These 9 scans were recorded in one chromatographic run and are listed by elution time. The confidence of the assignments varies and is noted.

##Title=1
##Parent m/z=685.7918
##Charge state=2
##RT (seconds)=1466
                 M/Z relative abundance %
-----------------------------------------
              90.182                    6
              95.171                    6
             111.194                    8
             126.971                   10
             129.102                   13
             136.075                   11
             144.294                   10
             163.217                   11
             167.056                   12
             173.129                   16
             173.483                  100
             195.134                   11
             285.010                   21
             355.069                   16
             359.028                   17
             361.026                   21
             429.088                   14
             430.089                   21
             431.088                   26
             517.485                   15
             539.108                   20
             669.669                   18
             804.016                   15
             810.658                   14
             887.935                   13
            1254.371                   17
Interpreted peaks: none made
Interpretation: none found

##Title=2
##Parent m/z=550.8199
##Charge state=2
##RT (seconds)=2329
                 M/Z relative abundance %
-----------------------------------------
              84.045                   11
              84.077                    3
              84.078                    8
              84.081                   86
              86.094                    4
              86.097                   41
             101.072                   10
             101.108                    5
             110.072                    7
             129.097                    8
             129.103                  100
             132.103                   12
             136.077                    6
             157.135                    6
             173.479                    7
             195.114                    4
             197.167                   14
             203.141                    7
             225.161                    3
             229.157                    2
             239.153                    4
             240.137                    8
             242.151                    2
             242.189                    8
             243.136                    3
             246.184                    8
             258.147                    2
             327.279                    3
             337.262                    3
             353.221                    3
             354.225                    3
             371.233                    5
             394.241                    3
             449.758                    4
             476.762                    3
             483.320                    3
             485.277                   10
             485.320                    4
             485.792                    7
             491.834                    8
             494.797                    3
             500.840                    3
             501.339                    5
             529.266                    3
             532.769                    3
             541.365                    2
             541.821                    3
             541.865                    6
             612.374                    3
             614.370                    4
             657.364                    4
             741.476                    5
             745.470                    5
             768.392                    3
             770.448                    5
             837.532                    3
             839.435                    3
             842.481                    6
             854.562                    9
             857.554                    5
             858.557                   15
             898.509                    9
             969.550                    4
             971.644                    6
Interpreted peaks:
y1 +I: 132.103
y2 +A: 203.141
b2 +KL: 242.189
b6: 657.364
b7 +L: 770.448
b8 +Q: 898.509
b8 2+: 449.758
b9 +A: 969.550
b9 2+: 485.277
b2-NH3: 225.161
b9-NH3 2+: 476.762
a1: 101.108
precursor-H2O 2+: 541.821
Q-NH3 immonium: 84.045
K-NH3 immonium: 84.081
L/I immonium: 86.097
Q immonium: 101.072
Interpretation: KLKGDDLQAI, probability 85%; or another sequence or form, probability 15%
Modified residues: none | Theoretical neutral mass: 1099.6237 Da | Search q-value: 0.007

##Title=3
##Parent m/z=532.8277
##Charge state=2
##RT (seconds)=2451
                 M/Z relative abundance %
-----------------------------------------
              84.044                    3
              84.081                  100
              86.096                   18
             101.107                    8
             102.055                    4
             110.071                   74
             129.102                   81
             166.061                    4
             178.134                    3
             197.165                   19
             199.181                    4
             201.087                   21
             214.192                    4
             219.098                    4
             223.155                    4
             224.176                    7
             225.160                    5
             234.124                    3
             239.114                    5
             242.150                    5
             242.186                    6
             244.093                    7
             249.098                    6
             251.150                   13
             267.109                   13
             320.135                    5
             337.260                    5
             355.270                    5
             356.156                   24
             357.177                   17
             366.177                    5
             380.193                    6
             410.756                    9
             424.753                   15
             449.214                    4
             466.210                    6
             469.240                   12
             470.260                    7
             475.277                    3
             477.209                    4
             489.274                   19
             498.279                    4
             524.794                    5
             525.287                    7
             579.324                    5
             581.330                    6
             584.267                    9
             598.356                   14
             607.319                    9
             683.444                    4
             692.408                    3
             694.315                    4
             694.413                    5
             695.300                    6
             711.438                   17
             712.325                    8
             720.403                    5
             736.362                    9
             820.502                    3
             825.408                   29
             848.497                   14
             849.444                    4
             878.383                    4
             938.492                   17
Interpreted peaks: none made
Interpretation: none found
A peptide near this m/z would explain some peaks: KLLQDLHEA/2 at m/z 533.80, with y2 219.098, b2 242.186, b3 355.270, y3 356.156, y4 469.240, y5 584.267, b5 598.356, b6 711.438, y6 712.325, y7 825.408, b7 848.497, y8 938.492

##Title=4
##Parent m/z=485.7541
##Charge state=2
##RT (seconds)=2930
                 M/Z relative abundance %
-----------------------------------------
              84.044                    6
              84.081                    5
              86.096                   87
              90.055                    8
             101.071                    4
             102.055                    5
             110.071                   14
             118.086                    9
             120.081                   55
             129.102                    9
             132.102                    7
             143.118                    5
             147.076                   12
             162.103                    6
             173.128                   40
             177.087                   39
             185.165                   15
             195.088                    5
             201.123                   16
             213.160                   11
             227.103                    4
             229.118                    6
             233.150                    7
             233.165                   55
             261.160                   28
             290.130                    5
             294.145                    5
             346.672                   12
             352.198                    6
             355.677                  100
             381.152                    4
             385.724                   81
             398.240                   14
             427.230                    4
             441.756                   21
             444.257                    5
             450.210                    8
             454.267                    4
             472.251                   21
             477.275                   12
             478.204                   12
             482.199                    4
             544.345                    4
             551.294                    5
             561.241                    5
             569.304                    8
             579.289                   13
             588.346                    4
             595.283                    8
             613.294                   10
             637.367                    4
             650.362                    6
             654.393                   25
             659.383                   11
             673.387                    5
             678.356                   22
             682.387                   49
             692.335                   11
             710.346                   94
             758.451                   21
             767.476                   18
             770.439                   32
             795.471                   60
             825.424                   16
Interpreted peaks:
y1 +L: 132.102
y2 +T: 233.150
y4 +GH: 427.230
y6 +GE: 613.294
y7 +P: 710.346
y7 2+: 355.677
b2 +FI: 261.160
y3-H2O: 352.198
y6-H2O: 595.283
y7-H2O: 692.335
y7-H2O 2+: 346.672
a2: 233.165
int GH: 195.088
int GEGH: 381.152
int PGEGH: 478.204
E-H2O immonium: 84.044
L/I immonium: 86.096
E immonium: 102.055
H immonium: 110.071
F immonium: 120.081
Interpretation: FIPGEGHTL, probability 90%
Modified residues: none | Theoretical neutral mass: 969.4920 Da | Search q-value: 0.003 | Source protein: Small ribosomal subunit protein uS12m (MRPS12, O15235)

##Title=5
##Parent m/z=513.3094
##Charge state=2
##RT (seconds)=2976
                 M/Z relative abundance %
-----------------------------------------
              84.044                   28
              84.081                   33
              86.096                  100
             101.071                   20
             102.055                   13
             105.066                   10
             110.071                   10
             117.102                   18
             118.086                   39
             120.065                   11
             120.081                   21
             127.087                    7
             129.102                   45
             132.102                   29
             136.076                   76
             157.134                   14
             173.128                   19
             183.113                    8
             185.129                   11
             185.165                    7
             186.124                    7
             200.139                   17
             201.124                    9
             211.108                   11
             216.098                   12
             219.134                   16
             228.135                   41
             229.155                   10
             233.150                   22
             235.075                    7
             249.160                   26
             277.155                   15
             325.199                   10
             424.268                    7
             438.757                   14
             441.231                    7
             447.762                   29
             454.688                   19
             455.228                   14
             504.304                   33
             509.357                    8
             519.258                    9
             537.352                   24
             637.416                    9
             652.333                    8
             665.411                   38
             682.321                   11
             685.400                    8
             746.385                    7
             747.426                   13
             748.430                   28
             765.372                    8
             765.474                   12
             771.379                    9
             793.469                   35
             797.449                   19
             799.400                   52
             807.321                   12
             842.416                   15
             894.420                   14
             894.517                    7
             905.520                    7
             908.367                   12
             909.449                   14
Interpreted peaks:
y1 +L: 132.102
y2 +T: 233.150
b3 +APR: 325.199
b4 +V: 424.268
b5 +L: 537.352
b6 +Q: 665.411
b7 +Q: 793.469
b8 +T: 894.517
b8 2+: 447.762
b8-H2O 2+: 438.757
a5: 509.357
a6: 637.416
a7: 765.474
precursor-H2O 2+: 504.304
Q-NH3 immonium: 84.044
L/I immonium: 86.096
Q immonium: 101.071
Interpretation: APRVLQQTL, probability 90%
Modified residues: none | Theoretical neutral mass: 1024.6029 Da | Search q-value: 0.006 | Source protein: Importin-7 (IPO7, O95373)

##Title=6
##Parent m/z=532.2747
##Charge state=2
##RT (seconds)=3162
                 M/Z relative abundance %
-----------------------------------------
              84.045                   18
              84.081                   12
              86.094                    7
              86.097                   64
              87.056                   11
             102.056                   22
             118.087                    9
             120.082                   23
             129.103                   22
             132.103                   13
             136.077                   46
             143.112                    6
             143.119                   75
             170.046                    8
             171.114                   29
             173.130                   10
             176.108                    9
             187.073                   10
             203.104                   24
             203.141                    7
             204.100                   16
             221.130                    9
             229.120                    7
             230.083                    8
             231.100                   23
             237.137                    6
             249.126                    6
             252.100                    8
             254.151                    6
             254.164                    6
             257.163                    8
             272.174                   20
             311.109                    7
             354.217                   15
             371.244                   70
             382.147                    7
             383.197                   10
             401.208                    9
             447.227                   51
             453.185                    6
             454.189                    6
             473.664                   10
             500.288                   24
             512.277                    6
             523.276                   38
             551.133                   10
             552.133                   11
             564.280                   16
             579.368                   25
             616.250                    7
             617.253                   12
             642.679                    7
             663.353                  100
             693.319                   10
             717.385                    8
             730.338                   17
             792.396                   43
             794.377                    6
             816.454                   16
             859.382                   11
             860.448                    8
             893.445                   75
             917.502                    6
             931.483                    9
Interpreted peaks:
y1 +V: 118.087
y3 +PR: 371.244
y4 +E: 500.288
y5 +Y: 663.353
y6 +E: 792.396
y7 +T: 893.445
y7 2+: 447.227
b2 +GI: 171.114
b4 +TE: 401.208
b6 +YE: 693.319
y2-NH3: 257.163
y3-NH3: 354.217
b3-H2O: 254.151
b4-H2O: 383.197
a2: 143.119
precursor-H2O 2+: 523.276
int TE-CO: 203.104
int TE: 231.100
int PR: 254.164
E-H2O immonium: 84.045
L/I immonium: 86.097
E immonium: 102.056
Y immonium: 136.077
Interpretation: GITEYEPRV, probability 98%
Modified residues: none | Theoretical neutral mass: 1062.5346 Da | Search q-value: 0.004

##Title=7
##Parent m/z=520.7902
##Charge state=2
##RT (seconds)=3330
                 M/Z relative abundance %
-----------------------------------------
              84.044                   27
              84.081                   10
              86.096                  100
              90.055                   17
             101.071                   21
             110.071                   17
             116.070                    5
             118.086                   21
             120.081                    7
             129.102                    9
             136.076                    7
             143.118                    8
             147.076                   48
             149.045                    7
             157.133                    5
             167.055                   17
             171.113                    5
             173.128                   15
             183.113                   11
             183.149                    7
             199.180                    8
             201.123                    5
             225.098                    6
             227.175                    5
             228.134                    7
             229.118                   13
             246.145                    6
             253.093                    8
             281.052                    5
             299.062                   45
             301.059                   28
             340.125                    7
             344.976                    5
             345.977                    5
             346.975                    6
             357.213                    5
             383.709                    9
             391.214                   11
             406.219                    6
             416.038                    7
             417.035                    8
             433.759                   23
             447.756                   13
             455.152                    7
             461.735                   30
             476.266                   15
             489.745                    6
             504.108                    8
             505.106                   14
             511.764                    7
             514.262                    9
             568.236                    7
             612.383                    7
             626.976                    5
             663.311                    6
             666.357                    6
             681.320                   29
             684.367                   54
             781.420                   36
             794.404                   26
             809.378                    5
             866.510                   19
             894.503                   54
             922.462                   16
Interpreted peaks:
y1 +A: 90.055
y2 +G: 147.076
y4 +PI: 357.213
b2 +GL: 171.113
b6: 684.367
b7 +P: 781.420
b7 2+: 391.214
b8 +I: 894.503
b8 2+: 447.756
b9 2+ +G: 476.266
b6-H2O: 666.357
a2: 143.118
a8: 866.510
int IRED: 514.262
E-H2O immonium: 84.044
L/I immonium: 86.096
Interpretation: GLIREDPIGA, probability 85%; or another sequence or form, probability 15%
Modified residues: none | Theoretical neutral mass: 1039.5662 Da | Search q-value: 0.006 | Source protein: NADH-ubiquinone oxidoreductase chain 6 (MT-ND6, P03923)

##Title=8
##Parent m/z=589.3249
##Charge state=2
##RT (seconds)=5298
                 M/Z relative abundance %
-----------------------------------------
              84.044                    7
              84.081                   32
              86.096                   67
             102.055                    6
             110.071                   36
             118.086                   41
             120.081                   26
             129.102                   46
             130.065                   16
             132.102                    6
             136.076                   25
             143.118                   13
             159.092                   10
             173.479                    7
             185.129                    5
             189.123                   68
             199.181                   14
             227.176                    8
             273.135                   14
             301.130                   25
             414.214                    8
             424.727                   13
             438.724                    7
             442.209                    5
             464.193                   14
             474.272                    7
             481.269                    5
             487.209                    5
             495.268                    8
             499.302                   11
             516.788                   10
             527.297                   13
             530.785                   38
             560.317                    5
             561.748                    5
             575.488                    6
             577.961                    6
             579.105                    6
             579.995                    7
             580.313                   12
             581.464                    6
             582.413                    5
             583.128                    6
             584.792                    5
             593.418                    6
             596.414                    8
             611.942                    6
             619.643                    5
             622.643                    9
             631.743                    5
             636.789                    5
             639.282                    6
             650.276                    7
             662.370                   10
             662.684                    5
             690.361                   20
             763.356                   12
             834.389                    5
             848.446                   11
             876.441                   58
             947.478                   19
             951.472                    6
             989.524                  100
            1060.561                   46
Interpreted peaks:
y1 +V: 118.086
y2 +A: 189.123
y7: 951.472
b2 +LL: 227.176
b4 +YH: 527.297
b5 +Y: 690.361
b6 +W: 876.441
b6 2+: 438.724
b7 +I: 989.524
b7 2+: 495.268
b8 +A: 1060.561
b8 2+: 530.785
a2: 199.181
a4: 499.302
a5: 662.370
a6: 848.446
precursor-H2O 2+: 580.313
int IA: 185.129
int YH-CO: 273.135
int YH: 301.130
int LYH: 414.214
int YHY: 464.193
int HYW: 487.209
int YHYW: 650.276
L/I immonium: 86.096
H immonium: 110.071
Y immonium: 136.076
W immonium: 159.092
Interpretation: LLYHYWIAV, probability 95%
Modified residues: none | Theoretical neutral mass: 1176.6332 Da | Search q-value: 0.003 | Source protein: Fatty acyl-CoA reductase 1 (FAR1, Q8WVX9)

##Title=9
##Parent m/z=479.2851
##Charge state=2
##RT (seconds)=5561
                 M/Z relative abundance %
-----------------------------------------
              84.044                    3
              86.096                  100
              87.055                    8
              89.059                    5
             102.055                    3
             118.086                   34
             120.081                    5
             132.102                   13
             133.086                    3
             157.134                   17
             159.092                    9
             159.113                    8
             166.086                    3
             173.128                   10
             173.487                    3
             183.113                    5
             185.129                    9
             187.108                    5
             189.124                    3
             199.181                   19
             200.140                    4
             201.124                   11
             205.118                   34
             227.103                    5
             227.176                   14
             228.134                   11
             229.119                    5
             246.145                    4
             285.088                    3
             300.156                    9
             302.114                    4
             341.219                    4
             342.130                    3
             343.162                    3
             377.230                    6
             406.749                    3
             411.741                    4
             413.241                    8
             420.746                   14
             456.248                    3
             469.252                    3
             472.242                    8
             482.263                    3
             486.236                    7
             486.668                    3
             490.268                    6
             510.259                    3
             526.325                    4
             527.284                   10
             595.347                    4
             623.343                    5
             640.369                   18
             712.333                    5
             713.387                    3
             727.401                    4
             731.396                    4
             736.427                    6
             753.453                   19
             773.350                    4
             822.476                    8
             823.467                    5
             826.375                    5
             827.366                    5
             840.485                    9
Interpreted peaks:
y1 +V: 118.086
y2 +S: 205.118
y7: 731.396
b2 +IL: 227.176
b4 +AD: 413.241
b5 +L: 526.325
b6 +N: 640.369
b7 +L: 753.453
b8 +S: 840.485
y2-H2O: 187.108
y7-H2O: 713.387
b6-NH3: 623.343
b7-NH3: 736.427
b8-H2O: 822.476
a2: 199.181
int LA-CO: 157.134
int LS-CO: 173.128
int LS-H2O: 183.113
int LA: 185.129
int LN-CO: 200.140
int LS: 201.124
int LN: 228.134
int DL: 229.119
int LAD: 300.156
int LNL: 341.219
int DLN: 343.162
int DLNL: 456.248
L/I immonium: 86.096
N immonium: 87.055
Interpretation: ILADLNLSV, probability 95%
Modified residues: none | Theoretical neutral mass: 956.5542 Da | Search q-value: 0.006 | Source protein: Importin-9 (IPO9, Q96P70)

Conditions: The sample is from Homo sapiens. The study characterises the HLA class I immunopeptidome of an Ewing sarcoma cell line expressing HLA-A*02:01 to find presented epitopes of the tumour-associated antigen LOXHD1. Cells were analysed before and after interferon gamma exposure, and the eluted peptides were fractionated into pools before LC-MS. Conditions of this sample: run type: fraction series; strain: SK-N-MC expressing HLA-A*02:01; material: cells; health: Ewing sarcoma; treatment: interferon gamma; dose: 100 IU/mL; time: 24 h; extract: HLA class I peptides (bb7.2 immunoprecipitation); fraction: 7. Was there a digestion step? No, the peptides were measured without protease treatment. How were the spectra acquired? On Orbitrap Fusion, using HCD.